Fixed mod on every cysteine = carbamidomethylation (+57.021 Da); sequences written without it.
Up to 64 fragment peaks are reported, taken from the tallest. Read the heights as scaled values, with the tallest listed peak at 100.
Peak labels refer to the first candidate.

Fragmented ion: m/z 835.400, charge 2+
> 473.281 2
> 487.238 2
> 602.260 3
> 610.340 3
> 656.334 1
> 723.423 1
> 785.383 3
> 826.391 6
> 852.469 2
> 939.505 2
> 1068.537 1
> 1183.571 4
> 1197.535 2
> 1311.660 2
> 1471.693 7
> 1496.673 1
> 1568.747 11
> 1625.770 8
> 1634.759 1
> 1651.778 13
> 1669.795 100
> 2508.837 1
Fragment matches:
- 473.281: y4
- 610.340: y5 +H
- 723.423: y6 +L
- 852.469: y7 +E
- 939.505: y8 +S
- 1068.537: y9 +E
- 1183.571: y10 +D
- 1311.660: y11 +K
- 656.334: y11^2
- 1471.693: y12 +C
- 1568.747: y13 +P
- 487.238: b4
- 602.260: b5 +D
- 1197.535: b10
- 826.391: p-18^2
- 1669.795: p
Hits:
  TPCKDESELHNLAR (confidence 99%)
Modified residues: only the fixed ones
Measured neutral mass: 1668.785 Da
Residues whose order the peaks leave open: N11-R14

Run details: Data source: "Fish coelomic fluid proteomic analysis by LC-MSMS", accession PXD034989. Proteins were subjected to digestion with trypsin. Instrument for these spectra: timsTOF Pro.